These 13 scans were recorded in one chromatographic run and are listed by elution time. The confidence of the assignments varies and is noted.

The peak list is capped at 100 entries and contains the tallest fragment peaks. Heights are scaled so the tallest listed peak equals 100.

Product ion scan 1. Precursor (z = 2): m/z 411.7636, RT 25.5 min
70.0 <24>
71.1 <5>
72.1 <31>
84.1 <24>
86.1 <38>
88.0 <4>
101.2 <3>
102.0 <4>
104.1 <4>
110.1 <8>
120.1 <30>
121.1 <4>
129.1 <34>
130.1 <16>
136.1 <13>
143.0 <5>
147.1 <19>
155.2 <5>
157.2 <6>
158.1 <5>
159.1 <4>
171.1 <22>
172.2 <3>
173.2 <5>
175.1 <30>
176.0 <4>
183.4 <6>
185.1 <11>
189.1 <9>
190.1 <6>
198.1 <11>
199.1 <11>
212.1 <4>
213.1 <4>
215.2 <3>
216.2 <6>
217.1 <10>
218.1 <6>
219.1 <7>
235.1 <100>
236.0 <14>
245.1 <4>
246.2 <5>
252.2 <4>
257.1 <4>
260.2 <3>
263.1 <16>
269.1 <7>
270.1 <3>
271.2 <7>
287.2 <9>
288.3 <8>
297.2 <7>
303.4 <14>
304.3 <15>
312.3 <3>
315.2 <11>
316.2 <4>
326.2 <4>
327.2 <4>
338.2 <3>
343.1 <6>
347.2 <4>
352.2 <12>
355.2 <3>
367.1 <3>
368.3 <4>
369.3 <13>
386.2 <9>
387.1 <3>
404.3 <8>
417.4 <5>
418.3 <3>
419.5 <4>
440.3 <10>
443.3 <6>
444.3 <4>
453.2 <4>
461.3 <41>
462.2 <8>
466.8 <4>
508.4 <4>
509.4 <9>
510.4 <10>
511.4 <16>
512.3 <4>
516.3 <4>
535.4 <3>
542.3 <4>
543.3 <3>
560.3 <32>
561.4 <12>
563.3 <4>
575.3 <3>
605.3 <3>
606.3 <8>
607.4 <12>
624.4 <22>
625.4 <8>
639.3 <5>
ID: VVLAAPPR [0.70]
Observed mass: 821.513 Da
Peak identities: 70.0 is immonium P | 86.1 is immonium L/I | 171.1 is a2 | 175.1 is y1 | 312.3 is b3 | 352.2 is y3-NH3 | 369.3 is y3 | 440.3 is y4 | 511.4 is y5 | 512.3 is y5 13C | 607.4 is y6-NH3 | 624.4 is y6 | 625.4 is y6 13C

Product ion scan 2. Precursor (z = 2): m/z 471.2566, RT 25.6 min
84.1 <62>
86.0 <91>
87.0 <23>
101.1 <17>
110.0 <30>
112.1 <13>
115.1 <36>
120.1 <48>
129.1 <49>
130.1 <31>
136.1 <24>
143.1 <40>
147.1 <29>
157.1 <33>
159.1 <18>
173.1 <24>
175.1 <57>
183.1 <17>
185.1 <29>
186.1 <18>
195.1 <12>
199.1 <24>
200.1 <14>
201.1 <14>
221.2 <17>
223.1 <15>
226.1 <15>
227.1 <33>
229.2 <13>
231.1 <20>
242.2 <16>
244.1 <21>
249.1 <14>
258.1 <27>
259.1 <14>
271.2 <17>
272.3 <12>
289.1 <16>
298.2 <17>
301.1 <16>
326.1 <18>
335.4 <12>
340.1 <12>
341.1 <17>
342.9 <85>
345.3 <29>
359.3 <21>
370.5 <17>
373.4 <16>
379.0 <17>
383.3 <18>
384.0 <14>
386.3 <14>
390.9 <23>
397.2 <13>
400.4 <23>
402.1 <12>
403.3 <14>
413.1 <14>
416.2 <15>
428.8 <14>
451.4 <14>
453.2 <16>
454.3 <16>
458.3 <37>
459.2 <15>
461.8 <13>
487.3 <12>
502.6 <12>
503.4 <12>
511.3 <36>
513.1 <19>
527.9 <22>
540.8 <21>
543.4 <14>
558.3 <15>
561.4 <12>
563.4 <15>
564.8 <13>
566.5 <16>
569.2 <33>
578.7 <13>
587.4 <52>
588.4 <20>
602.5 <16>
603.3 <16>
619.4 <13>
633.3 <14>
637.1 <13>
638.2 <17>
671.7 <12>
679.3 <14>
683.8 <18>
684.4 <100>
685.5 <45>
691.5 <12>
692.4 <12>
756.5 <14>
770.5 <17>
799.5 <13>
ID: AADPEVALR [0.85]
Mods: none
Theoretical neutral mass: 940.4978 Da
Bond coverage: 6 of 8
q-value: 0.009
Source protein: Noc2p family protein (TGME49_260320, S8F1C8)
Observed mass: 940.499 Da
Peak identities: 86.0 is immonium L/I | 115.1 is a2 | 143.1 is b2 | 157.1 is y1-H2O | 175.1 is y1 | 258.1 is b3 | 271.2 is y2-NH3 | 342.9 is y6 2+ | 359.3 is y3 | 458.3 is y4 | 459.2 is y4 13C | 587.4 is y5 | 588.4 is y5 13C | 684.4 is y6 | 685.5 is y6 13C | 799.5 is y7

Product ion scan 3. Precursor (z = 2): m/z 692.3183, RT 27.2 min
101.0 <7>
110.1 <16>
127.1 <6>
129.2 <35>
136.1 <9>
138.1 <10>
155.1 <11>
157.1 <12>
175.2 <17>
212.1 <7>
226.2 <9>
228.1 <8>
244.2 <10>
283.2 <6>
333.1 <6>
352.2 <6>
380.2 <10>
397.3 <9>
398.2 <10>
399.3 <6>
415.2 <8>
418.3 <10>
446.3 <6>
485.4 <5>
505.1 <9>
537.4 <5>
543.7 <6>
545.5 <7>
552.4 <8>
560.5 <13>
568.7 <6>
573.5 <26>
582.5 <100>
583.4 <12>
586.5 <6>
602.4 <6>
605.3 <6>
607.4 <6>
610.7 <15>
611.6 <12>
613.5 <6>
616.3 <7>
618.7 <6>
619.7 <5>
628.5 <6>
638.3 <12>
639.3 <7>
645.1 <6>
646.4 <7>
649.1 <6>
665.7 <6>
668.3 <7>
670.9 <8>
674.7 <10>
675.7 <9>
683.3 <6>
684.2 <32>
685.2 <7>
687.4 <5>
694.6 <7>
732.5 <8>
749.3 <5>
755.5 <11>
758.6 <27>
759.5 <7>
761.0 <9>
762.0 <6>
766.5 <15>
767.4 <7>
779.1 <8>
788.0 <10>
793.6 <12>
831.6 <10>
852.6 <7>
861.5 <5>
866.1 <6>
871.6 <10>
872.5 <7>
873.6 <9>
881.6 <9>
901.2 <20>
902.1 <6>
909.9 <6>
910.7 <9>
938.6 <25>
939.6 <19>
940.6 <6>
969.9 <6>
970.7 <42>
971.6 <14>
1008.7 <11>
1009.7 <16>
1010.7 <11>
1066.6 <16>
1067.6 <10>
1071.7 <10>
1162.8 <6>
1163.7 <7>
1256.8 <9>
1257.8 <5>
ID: YGPGAGDQTSQFR [0.99]
Mods: none
Theoretical neutral mass: 1382.6215 Da
Bond coverage: 9 of 12
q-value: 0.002
Source protein: Microneme protein MIC13 (MIC13, A0A125YWL1)
Observed mass: 1382.622 Da
Peak identities: 157.1 is y1-H2O | 175.2 is y1 | 418.3 is a5 | 446.3 is b5 | 485.4 is b6-H2O | 537.4 is y4 | 582.5 is y11 2+ | 638.3 is y5 | 639.3 is y5 13C | 766.5 is y6 | 767.4 is y6 13C | 881.6 is y7 | 938.6 is y8 | 939.6 is y8 13C | 1009.7 is y9 | 1010.7 is y9 13C | 1066.6 is y10 | 1067.6 is y10 13C | 1163.7 is y11

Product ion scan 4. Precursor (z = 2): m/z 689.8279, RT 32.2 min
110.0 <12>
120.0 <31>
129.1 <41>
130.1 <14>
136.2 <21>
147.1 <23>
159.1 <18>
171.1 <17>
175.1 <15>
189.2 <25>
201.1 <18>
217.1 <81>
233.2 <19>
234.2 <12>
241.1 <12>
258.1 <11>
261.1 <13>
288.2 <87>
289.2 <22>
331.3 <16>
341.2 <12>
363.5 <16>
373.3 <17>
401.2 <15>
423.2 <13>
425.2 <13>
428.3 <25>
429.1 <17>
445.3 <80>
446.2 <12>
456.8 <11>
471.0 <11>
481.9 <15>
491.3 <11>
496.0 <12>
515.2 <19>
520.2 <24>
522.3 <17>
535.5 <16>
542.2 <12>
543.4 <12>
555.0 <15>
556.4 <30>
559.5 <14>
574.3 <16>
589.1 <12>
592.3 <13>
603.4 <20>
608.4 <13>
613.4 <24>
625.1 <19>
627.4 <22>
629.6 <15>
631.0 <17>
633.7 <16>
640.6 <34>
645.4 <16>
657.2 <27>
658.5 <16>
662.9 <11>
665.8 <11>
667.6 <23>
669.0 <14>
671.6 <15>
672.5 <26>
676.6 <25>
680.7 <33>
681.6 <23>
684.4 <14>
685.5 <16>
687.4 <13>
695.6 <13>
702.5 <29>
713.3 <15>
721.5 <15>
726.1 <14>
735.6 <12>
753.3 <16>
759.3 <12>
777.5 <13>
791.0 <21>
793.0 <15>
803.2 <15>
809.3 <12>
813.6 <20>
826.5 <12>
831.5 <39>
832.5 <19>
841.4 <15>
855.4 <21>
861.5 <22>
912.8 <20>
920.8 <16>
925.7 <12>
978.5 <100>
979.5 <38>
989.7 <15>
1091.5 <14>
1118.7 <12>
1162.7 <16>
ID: SEALFEQEPNSK [0.99]
Mods: none
Theoretical neutral mass: 1377.6412 Da
Bond coverage: 9 of 11
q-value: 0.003
Source protein: Pyruvate phosphate dikinase, pep/pyruvate binding domain-containing protein (TGME49_290960, S8EX81)
Observed mass: 1377.641 Da
Peak identities: 120.0 is immonium F | 129.1 is y1-H2O | 147.1 is y1 | 189.2 is a2 | 217.1 is b2 | 234.2 is y2 | 288.2 is b3 | 373.3 is a4 | 401.2 is b4 | 428.3 is y4-NH3 | 445.3 is y4 | 446.2 is y4 13C | 574.3 is y5 | 680.7 is precursor-H2O 2+ | 684.4 is y6-H2O | 702.5 is y6 | 831.5 is y7 | 832.5 is y7 13C | 978.5 is y8 | 979.5 is y8 13C | 1162.7 is y10

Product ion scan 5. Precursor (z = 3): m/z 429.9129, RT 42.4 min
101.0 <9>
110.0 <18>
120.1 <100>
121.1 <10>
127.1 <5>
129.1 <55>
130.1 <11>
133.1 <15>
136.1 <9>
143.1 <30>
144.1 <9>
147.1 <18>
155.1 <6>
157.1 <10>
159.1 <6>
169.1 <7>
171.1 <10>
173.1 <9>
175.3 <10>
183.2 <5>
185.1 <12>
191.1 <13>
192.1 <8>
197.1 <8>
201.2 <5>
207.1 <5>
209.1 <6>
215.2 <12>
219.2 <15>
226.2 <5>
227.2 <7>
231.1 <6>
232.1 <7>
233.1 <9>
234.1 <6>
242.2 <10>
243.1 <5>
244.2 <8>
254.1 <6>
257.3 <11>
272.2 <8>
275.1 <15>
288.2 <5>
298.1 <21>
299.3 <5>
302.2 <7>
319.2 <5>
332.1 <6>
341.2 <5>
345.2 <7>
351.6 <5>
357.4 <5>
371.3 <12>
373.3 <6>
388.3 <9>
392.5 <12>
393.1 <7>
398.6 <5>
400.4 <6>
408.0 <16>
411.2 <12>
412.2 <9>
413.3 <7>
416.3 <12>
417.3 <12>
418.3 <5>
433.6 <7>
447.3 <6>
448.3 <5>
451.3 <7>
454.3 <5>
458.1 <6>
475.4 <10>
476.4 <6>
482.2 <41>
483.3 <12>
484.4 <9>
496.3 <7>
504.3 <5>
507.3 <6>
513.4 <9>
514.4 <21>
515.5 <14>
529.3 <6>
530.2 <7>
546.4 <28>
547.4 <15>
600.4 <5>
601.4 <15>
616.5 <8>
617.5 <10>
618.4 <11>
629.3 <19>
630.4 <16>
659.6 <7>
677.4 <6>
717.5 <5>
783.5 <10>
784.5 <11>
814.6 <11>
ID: HC[+57.0215]LAFLASLKK [0.98]
Mods: carbamidomethylation on C2
Theoretical neutral mass: 1286.7169 Da
Bond coverage: 9 of 10
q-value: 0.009
Source protein: CRAL/TRIO domain-containing protein (TGME49_297180, S8FEB8)
Observed mass: 1286.717 Da
Peak identities: 110.0 is immonium H | 120.1 is immonium F | 129.1 is y1-H2O | 147.1 is y1 | 275.1 is y2 | 298.1 is b2 | 371.3 is y3-NH3 | 388.3 is y3 | 411.2 is b3 | 475.4 is y4 | 482.2 is b4 | 483.3 is b4 13C | 507.3 is b9 2+ | 546.4 is y5 | 629.3 is b5

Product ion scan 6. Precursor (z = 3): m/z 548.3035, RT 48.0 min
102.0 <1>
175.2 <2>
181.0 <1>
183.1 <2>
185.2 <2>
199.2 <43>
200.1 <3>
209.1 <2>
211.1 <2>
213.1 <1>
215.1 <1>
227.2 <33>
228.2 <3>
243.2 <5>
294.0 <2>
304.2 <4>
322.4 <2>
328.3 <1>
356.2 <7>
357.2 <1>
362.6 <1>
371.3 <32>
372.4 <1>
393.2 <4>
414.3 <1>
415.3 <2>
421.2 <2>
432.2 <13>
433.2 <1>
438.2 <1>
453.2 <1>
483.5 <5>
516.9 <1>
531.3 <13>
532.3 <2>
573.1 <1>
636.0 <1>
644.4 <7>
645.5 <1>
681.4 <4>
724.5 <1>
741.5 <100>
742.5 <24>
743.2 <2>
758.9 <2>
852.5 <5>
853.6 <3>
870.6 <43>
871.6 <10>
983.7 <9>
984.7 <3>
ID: no peptide assigned
Observed mass: 1641.889 Da

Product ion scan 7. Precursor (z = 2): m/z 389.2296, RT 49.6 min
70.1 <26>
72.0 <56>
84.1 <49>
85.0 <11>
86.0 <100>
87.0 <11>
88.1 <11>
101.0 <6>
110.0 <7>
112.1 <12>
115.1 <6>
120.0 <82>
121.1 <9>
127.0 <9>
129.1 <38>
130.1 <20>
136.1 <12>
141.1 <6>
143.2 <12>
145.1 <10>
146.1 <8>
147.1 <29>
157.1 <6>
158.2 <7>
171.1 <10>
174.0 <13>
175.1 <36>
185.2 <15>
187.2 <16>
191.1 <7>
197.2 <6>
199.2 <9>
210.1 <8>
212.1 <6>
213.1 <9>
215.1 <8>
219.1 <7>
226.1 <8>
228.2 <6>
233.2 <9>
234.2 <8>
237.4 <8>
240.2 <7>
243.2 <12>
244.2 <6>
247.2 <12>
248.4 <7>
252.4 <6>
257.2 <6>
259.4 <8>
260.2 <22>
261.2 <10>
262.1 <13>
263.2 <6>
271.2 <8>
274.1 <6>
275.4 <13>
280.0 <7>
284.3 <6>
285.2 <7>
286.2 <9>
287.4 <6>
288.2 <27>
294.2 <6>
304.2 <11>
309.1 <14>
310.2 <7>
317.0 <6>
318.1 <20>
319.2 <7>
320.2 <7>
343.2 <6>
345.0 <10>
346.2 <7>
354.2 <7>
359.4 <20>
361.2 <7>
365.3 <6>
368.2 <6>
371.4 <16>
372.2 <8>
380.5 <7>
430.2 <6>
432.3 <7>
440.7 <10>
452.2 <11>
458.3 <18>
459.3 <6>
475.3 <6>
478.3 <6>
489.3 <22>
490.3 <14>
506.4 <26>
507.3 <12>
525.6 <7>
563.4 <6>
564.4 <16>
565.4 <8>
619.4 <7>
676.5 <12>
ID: no confident match
Observed mass: 776.445 Da

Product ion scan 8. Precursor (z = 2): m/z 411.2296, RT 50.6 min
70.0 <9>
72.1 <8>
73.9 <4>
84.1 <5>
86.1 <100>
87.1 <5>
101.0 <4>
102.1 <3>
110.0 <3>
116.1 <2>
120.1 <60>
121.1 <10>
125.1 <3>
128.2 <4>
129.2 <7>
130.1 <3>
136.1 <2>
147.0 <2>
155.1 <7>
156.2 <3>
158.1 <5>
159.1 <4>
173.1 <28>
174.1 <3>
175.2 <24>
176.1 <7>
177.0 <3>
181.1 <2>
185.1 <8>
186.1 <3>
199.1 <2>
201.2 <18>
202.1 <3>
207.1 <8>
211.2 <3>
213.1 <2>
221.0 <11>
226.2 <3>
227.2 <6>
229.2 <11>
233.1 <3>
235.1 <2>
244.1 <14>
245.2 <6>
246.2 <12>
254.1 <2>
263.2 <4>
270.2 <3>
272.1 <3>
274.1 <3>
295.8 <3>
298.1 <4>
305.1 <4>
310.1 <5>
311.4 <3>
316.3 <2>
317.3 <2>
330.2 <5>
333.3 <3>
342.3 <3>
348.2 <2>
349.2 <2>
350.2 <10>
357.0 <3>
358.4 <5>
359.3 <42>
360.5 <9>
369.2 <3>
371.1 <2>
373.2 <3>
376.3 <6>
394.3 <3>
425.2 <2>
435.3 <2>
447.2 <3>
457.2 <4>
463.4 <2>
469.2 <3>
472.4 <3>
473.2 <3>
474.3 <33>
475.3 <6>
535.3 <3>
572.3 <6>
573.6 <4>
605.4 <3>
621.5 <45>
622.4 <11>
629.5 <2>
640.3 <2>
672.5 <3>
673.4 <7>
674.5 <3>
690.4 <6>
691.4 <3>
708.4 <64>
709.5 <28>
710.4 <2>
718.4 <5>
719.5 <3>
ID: LSFDIAR [0.90]
Mods: none
Theoretical neutral mass: 820.4443 Da
Bond coverage: 6 of 6
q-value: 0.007
Source protein: IMC-associated protein 1 (TGME49_283510, S8F567)
Observed mass: 820.445 Da
Peak identities: 120.1 is immonium F | 173.1 is a2 | 175.2 is y1 | 201.2 is b2 | 229.2 is y2-NH3 | 246.2 is y2 | 330.2 is b3-H2O | 342.3 is y3-NH3 | 359.3 is y3 | 360.5 is y3 13C | 474.3 is y4 | 475.3 is y4 13C | 621.5 is y5 | 622.4 is y5 13C | 690.4 is y6-H2O | 708.4 is y6 | 709.5 is y6 13C

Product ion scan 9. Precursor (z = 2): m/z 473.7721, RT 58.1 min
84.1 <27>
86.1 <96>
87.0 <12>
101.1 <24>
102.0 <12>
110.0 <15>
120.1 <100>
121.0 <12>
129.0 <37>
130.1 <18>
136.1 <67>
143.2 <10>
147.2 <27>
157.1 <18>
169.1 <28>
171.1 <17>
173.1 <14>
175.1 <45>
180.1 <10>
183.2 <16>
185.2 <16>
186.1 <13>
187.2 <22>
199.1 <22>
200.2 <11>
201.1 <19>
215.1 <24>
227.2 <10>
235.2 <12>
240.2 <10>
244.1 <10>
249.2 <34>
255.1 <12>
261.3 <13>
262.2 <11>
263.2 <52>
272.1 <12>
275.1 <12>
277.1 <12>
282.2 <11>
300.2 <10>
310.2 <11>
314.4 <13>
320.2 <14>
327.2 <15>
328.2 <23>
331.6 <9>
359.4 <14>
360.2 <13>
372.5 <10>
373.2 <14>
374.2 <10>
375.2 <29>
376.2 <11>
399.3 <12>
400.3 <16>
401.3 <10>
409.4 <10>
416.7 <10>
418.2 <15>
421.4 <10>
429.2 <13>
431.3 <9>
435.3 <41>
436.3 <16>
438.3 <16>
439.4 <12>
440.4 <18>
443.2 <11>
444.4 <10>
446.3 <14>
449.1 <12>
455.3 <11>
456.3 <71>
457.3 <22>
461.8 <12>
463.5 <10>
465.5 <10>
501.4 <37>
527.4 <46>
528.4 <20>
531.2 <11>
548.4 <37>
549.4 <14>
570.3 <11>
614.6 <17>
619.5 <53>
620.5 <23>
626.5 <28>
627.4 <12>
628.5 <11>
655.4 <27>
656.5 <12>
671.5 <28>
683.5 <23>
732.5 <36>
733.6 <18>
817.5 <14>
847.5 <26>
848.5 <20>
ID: VDLALPYR [0.95]
Mods: none
Theoretical neutral mass: 945.5284 Da
Bond coverage: 6 of 7
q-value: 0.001
Source protein: Oxidoreductase, putative (TGME49_304470, A0A125YH44)
Observed mass: 945.530 Da
Peak identities: 86.1 is immonium L/I | 136.1 is immonium Y | 175.1 is y1 | 187.2 is a2 | 215.1 is b2 | 300.2 is a3 | 310.2 is b3-H2O or y5 2+ | 328.2 is b3 | 399.3 is b4 | 418.2 is y3-NH3 | 435.3 is y3 | 436.3 is y3 13C | 548.4 is y4 | 549.4 is y4 13C | 619.5 is y5 | 620.5 is y5 13C | 732.5 is y6 | 733.6 is y6 13C | 847.5 is y7

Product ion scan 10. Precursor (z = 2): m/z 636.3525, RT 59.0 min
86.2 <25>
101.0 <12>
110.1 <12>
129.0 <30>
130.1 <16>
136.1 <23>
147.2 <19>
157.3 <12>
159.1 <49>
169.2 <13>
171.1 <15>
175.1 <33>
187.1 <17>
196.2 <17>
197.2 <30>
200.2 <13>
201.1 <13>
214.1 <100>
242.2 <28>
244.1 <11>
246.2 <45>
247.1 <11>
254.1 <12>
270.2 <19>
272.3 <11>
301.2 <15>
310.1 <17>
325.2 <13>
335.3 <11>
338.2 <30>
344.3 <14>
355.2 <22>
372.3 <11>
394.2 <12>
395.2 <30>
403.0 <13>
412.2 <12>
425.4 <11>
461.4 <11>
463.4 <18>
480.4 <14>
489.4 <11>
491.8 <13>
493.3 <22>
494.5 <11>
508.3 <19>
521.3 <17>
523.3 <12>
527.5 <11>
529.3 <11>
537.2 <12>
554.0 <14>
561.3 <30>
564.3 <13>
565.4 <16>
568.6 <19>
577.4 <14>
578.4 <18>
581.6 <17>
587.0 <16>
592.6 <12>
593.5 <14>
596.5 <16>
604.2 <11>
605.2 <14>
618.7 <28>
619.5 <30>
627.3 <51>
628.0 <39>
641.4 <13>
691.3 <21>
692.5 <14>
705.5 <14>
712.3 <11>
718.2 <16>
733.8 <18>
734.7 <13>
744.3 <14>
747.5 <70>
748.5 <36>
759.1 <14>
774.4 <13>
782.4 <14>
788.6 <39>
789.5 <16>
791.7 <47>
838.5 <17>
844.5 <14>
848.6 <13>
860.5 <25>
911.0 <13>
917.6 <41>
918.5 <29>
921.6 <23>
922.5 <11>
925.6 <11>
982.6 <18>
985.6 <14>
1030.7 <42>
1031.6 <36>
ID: QLLGLGETVDAR [0.95]
Mods: none
Theoretical neutral mass: 1270.6881 Da
Bond coverage: 7 of 11
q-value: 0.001
Source protein: Uncharacterized protein (TGME49_252480, A0A125YH82)
Observed mass: 1270.690 Da
Peak identities: 86.2 is immonium L/I | 175.1 is y1 | 214.1 is a2 | 242.2 is b2 | 246.2 is y2 | 338.2 is b3-NH3 | 344.3 is y3-NH3 | 412.2 is b4 | 508.3 is b5-NH3 | 561.3 is y5 | 565.4 is b6-NH3 | 627.3 is precursor-H2O 2+ | 747.5 is y7 | 748.5 is y7 13C | 860.5 is y8 | 917.6 is y9 | 918.5 is y9 13C | 1030.7 is y10

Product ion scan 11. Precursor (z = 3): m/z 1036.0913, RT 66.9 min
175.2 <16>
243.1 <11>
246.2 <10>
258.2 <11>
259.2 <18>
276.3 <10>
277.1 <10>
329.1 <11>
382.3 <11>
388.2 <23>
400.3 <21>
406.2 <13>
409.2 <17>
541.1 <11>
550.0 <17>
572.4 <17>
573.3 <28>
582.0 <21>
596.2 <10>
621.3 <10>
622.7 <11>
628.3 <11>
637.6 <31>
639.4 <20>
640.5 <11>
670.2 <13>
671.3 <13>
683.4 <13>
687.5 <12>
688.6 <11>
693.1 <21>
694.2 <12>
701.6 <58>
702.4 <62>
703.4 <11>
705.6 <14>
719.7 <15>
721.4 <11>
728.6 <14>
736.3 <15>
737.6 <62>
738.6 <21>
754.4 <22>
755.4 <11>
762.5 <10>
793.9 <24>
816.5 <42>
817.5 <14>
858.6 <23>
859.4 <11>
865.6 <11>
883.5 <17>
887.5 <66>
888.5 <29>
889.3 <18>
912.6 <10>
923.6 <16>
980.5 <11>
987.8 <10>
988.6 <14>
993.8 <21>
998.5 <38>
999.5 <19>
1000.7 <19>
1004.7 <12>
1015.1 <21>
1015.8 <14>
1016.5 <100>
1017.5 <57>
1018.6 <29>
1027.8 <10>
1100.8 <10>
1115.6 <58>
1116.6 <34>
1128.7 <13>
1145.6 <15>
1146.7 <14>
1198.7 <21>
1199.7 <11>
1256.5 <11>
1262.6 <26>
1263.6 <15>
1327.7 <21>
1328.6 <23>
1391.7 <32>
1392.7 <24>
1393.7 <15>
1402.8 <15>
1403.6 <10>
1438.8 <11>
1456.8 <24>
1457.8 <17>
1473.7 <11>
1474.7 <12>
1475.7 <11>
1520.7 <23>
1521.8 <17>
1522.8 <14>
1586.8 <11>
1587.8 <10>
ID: unassigned
Observed mass: 3105.252 Da

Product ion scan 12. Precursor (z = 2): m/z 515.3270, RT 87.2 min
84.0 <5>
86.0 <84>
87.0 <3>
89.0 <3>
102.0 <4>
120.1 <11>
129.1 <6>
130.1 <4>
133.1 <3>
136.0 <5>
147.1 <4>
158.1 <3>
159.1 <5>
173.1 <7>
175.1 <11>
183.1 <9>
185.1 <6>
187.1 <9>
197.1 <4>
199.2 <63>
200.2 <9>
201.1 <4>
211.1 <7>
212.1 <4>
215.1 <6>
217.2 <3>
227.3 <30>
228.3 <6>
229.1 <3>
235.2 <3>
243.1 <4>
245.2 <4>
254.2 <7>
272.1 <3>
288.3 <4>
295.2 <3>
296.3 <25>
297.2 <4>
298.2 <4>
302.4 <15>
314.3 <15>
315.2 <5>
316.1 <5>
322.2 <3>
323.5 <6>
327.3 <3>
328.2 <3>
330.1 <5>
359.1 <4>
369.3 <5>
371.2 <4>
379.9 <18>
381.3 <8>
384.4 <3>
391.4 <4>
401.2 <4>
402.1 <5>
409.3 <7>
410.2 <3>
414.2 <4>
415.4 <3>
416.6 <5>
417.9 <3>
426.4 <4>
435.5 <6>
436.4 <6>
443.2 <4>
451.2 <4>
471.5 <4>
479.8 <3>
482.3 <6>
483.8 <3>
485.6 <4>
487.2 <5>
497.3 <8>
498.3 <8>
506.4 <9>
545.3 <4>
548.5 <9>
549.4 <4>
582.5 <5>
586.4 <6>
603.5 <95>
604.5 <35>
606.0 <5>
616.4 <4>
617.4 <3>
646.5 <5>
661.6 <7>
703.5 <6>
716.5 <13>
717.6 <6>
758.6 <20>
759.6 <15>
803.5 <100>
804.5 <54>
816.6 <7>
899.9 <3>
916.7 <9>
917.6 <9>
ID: LLSLPAFLR [0.99]
Mods: none
Theoretical neutral mass: 1028.6383 Da
Bond coverage: 7 of 8
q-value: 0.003
Source protein: Uncharacterized protein (TGME49_248790, S8G0I7)
Observed mass: 1028.639 Da
Peak identities: 120.1 is immonium F | 158.1 is y1-NH3 | 175.1 is y1 | 199.2 is a2 | 227.3 is b2 | 288.3 is y2 | 296.3 is b3-H2O | 302.4 is y5 2+ | 314.3 is b3 | 435.5 is y3 | 586.4 is y5-NH3 | 603.5 is y5 | 604.5 is y5 13C | 716.5 is y6 | 717.6 is y6 13C | 803.5 is y7 | 804.5 is y7 13C | 916.7 is y8

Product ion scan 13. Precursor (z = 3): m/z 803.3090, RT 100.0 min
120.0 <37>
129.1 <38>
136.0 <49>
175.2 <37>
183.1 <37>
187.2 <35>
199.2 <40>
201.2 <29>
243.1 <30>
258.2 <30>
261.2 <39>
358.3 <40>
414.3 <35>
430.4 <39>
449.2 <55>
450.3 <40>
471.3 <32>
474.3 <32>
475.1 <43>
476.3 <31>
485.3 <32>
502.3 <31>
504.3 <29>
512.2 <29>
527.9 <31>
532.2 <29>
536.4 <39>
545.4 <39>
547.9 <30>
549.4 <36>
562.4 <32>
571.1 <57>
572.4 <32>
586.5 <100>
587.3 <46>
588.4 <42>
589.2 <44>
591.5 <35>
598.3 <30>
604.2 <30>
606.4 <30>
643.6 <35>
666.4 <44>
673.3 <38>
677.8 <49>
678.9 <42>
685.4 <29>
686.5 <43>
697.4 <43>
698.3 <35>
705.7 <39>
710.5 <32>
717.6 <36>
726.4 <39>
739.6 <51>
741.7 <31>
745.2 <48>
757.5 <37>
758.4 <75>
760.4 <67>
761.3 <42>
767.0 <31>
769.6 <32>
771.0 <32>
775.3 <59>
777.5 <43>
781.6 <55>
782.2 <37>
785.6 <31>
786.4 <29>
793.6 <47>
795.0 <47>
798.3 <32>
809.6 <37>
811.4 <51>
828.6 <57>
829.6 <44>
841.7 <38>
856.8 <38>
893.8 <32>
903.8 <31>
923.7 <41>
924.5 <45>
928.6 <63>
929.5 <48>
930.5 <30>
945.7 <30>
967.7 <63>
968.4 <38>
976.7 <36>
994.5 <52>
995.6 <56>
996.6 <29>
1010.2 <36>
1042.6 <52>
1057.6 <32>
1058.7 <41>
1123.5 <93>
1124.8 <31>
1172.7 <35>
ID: unassigned
Observed mass: 2406.905 Da

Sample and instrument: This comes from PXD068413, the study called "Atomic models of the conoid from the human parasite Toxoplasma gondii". The sample was sourced from Toxoplasma gondii. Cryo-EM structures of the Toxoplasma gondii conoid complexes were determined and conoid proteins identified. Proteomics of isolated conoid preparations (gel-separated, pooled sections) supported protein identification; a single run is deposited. Proteins were digested with trypsin. Spectrometer: Orbitrap Eclipse. Expect fragment mass errors of up to 0.5 m/z.